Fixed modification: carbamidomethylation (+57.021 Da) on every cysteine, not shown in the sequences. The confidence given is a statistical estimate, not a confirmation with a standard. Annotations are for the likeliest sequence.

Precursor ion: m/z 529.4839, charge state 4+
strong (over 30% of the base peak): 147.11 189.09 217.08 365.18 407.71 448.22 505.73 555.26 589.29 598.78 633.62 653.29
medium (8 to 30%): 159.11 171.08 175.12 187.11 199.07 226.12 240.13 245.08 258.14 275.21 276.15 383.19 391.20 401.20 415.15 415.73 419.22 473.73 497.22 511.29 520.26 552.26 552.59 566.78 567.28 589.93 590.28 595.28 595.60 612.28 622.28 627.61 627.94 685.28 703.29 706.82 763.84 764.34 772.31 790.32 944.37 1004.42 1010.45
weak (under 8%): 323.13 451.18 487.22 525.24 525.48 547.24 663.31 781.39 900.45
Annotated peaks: 147.11 (y1 +K); 419.22 (y4 +GSQ); 653.29 (y6 +SM[Oxidation]); 781.39 (y7 +K); 391.20 (y7++); 448.22 (y8++ +N); 1010.45 (y9 +D); 505.73 (y9++); 555.26 (y10++ +V); 598.78 (y11++ +S); 663.31 (y12++ +E); 706.82 (y13++ +S); 764.34 (y14++ +N[Deamidated]); 552.59 (y15+++ +K); 595.60 (y16+++ +E); 633.62 (y17+++ +N); 217.08 (b2 +DT); 703.29 (b6); 790.32 (b7 +S); 258.14 (y2-NH3); 589.29 (y6-CH4SO); 473.73 (y9-CH4SO++); 497.22 (y9-NH3++); 566.78 (y11-CH4SO++); 199.07 (b2-H2O); 685.28 (b6-H2O); 772.31 (b7-H2O); 451.18 (b8-H2O++); 189.09 (a2); 159.11 (int. SV-CO); 187.11 (int. SV); 487.22 (int. NEKN[Deamidated]); 567.28 (y11-CH4SO++ isotope)
Proposed sequence: DTNEKN[Deamidated]SESVDNKSM[Oxidation]GSQK
ID confidence: more likely than not, 75%
Lower-ranked matches: DTN[Deamidated]EKNSESVDNKSM[Oxidation]GSQK [less likely, 20%]
The peaks do not settle the modification site.
Protein's organism: Saccharomyces cerevisiae

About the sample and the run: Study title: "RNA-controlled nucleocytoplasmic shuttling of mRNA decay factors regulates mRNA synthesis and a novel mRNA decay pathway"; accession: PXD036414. Sampled organism(s): Saccharomyces cerevisiae. Conditions of this sample: treatment: anti-FLAG pull-down (bait Xrn1-FLAG); extract: SDS-PAGE in-gel tryptic digest. Proteins were digested with trypsin. Instrument used: Q Exactive. Fragmentation used: HCD.